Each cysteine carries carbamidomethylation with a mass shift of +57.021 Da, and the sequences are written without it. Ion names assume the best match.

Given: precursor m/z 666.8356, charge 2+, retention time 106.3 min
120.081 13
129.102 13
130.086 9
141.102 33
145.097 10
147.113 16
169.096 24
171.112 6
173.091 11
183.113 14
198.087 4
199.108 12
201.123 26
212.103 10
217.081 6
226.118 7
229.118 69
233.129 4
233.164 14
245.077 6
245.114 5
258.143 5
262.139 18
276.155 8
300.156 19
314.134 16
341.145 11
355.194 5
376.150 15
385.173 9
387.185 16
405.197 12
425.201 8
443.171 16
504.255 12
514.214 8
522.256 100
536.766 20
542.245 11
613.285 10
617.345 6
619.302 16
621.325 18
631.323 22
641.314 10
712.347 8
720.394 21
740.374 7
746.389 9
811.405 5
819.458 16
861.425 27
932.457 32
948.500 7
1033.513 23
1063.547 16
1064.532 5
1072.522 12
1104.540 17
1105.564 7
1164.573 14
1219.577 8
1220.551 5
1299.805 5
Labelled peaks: y1 +K at 147.113, y2 +D at 262.139, y3 +Y at 425.201, y4 +P at 522.256, y5 +V at 621.325, y6 +V at 720.394, y7 +V at 819.458, y8 +E at 948.500, y9 +D at 1063.547, y10 +T at 1164.573, y11++ +P at 631.323, b2 +AP at 169.096, b4 +TD at 385.173, b5 +E at 514.214, b6 +V at 613.285, b7 +V at 712.347, b8 +V at 811.405, y1-H2O at 129.102, y1-NH3 at 130.086, y2-NH3 at 245.114, y4-H2O at 504.255, a2 at 141.102, PTD internal at 314.134, PYD internal at 376.150, PTDEV internal at 542.245, PTDEVV internal at 641.314
Possible sequences:
- APTDEVVVPYDK | very strong, 99%
Molecular formula: C60H93N13O21; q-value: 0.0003; Organism: Physcomitrium patens

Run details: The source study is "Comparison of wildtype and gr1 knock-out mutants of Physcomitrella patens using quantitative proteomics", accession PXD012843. Organism: Physcomitrium patens. Conditions of this sample: material: protonema; treatment: high light; time: 1 h; mixed genotypes: wild type background (plastid roGFP2 sensor line) and gr1 knockout. Digestion protease: trypsin. Data were collected with HCD fragmentation on Q Exactive.